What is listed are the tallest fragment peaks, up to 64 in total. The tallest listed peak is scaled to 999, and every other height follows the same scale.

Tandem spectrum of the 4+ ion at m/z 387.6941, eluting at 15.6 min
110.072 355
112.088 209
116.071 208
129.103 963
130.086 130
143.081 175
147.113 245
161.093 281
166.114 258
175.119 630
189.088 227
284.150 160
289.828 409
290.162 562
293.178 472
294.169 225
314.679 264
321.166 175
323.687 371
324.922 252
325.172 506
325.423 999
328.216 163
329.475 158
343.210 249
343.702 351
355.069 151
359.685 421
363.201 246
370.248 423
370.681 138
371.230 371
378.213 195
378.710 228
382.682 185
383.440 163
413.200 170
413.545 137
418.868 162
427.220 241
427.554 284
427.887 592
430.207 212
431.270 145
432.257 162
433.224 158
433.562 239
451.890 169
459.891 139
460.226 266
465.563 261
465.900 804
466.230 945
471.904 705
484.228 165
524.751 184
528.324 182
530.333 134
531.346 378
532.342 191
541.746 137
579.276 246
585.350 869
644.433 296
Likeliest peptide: RHPGGDRTGNHTSR
Estimated probability: 90%
Other candidates: none close
Chemical formula: C60H98N28O21 | Monoisotopic mass: 1546.7461 Da | Precursor mass error: +0.7 ppm | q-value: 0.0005 | From protein: La-related protein 1 (Larp1, Q6ZQ58) | Species: Mus musculus | Neutral mass: 1546.747 Da | Residues whose order the peaks leave open: R1-H2, G4-N10, T12-S13
Peak labels: [(175.119, "y_1"), (363.201, "y_3"), (579.276, "y_11 2+"), (418.868, "y_12 3+"), (294.169, "b_2"), (524.751, "b_10 2+"), (383.440, "prec-NH3 4+"), (110.072, "Imm-H"), (112.088, "Imm-R-NH3")]

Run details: The analysed material came from Mus musculus. Sample conditions: strain: NRAS-mutated mouse melanoma cells; material: cultured melanoma cells; medium: HAM F-12 with 10% fetal bovine serum; extract: anti-ARAF immunoprecipitation, on-bead tryptic digest. Peptides were generated by digestion with trypsin. The mass spectrometer used was Q Exactive HF-X, with HCD as the fragmentation method.